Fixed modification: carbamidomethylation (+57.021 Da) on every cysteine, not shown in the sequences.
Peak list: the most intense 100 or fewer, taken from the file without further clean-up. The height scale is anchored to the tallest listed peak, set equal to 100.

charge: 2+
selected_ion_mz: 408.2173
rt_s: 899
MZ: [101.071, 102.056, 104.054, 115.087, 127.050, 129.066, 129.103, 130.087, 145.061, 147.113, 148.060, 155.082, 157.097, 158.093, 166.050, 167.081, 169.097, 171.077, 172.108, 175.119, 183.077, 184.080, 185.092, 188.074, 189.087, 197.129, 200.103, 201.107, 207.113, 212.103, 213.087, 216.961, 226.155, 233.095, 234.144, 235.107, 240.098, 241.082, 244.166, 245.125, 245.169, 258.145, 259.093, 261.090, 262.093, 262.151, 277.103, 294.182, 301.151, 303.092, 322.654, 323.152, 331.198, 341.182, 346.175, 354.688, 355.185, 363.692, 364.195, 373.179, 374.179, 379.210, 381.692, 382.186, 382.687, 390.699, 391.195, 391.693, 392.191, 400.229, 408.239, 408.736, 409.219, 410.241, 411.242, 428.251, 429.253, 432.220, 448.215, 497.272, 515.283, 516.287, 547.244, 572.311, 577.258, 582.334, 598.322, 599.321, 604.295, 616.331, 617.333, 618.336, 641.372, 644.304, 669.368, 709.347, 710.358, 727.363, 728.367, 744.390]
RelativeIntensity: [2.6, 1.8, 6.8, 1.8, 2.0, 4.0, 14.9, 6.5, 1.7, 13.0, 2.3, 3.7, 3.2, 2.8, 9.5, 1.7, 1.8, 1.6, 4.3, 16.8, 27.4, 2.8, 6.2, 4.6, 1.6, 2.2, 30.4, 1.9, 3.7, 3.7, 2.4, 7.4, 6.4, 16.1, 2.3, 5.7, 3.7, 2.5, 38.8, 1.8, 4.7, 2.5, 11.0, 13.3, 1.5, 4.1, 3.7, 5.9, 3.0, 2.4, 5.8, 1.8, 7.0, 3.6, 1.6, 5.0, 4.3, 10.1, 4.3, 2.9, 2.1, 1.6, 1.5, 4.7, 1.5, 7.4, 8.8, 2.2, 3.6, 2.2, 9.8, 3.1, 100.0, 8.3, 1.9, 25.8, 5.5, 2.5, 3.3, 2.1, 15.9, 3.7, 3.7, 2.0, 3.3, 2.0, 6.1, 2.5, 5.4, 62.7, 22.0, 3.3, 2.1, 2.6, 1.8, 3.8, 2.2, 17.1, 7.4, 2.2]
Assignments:
| m/z | ion |
|---|---|
| 616.331 | y6 |
| 244.166 | y2 |
| 200.103 | b2 |
| 183.077 | b2-NH3 |
| 428.251 | y4 |
| 617.333 | y6 M+1 |
| 727.363 | y7-NH3 |
| 515.283 | y5 |
| 129.103 | y1-H2O |
| 147.113 | y1 |
| 363.692 | y7-H2O²⁺ |
| 410.241 | y4-H2O |
| 728.367 | y7-NH3 M+1 |
| 331.198 | y3 |
| 130.087 | y1-NH3 |
| 226.155 | y2-H2O |
| 185.092 | internal SP |
| 598.322 | y6-H2O |
| 429.253 | y4 M+1 |
| 245.169 | y2 M+1 |
| 364.195 | y7-H2O²⁺ M+1 |
| 172.108 | a2 |
| 516.287 | y5 M+1 |
| 618.336 | y6 M+2 |
| 157.097 | internal SP-CO |
| 301.151 | b3 |
| 184.080 | b2-NH3 M+1 |
| 101.071 | immonium Q |
| 258.145 | y5²⁺ |
| 599.321 | y6-H2O M+1 |
| 744.390 | y7 |
| 497.272 | y5-H2O |
| 201.107 | b2 M+1 |
| 411.242 | y4-H2O M+1 |
| 167.081 | internal SP-H2O |
| 189.087 | internal TS |
| 171.077 | internal TS-H2O |
Rank 1: AQTSPSPK
Reliability: secure, 99%
Other possibilities: none found
PTMs: none; Chemical formula: C34H58N10O13; Error: +1.9 ppm; Species: Homo sapiens; Measured neutral mass: 814.420 Da; Specificity: one end was not made by the enzyme

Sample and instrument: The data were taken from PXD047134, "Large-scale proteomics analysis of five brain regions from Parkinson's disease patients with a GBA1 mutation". This one is from Homo sapiens. Sample details: material: brain tissue; clinical group: idiopathic Parkinson's disease. The protease used was trypsin. Setup: Q Exactive HF, HCD.